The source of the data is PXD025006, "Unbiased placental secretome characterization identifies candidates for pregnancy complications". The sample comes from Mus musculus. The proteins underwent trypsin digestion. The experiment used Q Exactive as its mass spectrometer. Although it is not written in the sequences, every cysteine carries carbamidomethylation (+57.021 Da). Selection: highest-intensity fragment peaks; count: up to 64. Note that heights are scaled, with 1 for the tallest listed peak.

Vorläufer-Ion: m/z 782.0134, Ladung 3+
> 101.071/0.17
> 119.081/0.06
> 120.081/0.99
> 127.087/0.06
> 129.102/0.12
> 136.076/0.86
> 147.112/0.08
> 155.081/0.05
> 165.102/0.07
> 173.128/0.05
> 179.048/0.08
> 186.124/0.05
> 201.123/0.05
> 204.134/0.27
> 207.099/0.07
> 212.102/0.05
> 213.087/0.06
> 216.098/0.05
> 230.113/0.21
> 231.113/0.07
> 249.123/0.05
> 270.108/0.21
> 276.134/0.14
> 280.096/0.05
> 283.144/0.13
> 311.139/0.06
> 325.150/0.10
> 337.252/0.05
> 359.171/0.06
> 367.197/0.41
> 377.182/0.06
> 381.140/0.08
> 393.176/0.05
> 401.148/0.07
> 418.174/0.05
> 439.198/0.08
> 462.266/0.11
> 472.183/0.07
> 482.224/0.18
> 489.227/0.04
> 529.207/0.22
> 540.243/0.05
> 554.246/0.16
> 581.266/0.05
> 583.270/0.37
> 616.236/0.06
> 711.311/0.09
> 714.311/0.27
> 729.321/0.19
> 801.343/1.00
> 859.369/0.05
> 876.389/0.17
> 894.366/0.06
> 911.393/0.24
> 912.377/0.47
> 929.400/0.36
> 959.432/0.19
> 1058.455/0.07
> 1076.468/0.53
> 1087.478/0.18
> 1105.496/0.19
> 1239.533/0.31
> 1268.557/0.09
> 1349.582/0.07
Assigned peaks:
147.112 → y1 +K
204.134 → y2 +G
367.197 → y3 +Y
482.224 → y4 +D
583.270 → y5 +T
714.311 → y6 +M
801.343 → y7 +S
929.400 → y8 +Q
1076.468 → y9 +F
1239.533 → y10 +Y
155.081 → b2 +GP
270.108 → b3 +D
401.148 → b4 +M
529.207 → b5 +Q
616.236 → b6 +S
729.321 → b7 +L
876.389 → b8 +F
1105.496 → b10 +TQ
1268.557 → b11 +Y
129.102 → y1-H2O
186.124 → y2-H2O
911.393 → y8-H2O
912.377 → y8-NH3
1058.455 → y9-H2O
1349.582 → y11-H2O
711.311 → b7-H2O
859.369 → b8-NH3
959.432 → b9-H2O
1087.478 → b10-H2O
127.087 → a2
173.128 → internal-SL-CO
201.123 → internal-SL
212.102 → internal-TQ-H2O
213.087 → internal-PD
216.098 → internal-QS
230.113 → internal-TQ
231.113 → internal-FT-H2O
249.123 → internal-FT
276.134 → internal-FQ
283.144 → internal-YF-CO
311.139 → internal-YF
359.171 → internal-FTQ-H2O
377.182 → internal-FTQ
393.176 → internal-TQY
439.198 → internal-QYF
472.183 → internal-PDMQ
540.243 → internal-FTQY
101.071 → Q immonium
120.081 → F immonium
136.076 → Y immonium
Assignment: GPDMQSLFTQYFQSMTDYGK
How sure: 99%
Next best: nothing close
Modifications: none; Theoretical neutral mass: 2343.0188 Da; Precursor mass error: -0.2 ppm; Intensity explained: 91%; Backbone bonds with an ion: 17 of 19; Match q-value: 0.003